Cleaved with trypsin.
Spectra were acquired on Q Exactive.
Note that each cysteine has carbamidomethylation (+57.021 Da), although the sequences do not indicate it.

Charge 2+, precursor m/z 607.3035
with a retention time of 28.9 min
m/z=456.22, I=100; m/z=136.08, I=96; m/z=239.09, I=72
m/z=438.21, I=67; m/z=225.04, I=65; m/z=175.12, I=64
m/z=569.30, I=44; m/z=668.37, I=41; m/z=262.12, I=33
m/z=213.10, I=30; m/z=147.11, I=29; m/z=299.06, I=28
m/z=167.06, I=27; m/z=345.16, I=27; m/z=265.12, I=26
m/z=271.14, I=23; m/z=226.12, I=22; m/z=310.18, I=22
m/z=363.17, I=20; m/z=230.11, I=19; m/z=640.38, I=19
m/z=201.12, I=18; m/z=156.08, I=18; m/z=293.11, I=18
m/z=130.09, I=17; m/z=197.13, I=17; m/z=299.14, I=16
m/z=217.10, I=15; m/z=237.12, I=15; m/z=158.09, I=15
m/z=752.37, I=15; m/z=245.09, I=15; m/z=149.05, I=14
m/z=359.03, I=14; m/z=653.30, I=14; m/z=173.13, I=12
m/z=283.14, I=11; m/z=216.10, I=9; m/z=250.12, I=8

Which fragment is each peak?
438.21,y4
262.12,b2
213.10,y2
345.16,b3-18
363.17,b3
156.08,y1
752.37,y7
245.09,b2-17
653.30,y6
283.14,internal-PQG

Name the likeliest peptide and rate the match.
* FNTVVTNPQGH (prob. 99%)

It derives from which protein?
Adiponectin B (ADIB, A0A3B0ITF5), residues 158 to 168 (not unique: other genes encoding it, 1).

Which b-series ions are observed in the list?
b2 and b3.

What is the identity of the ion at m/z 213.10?
Ion: y2. m/z: 213.10. Corresponds to the last 2 residues (GH), charge 1+.

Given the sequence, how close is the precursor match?
Referenced to the computed m/z of 607.3016, the error is +3.1 ppm.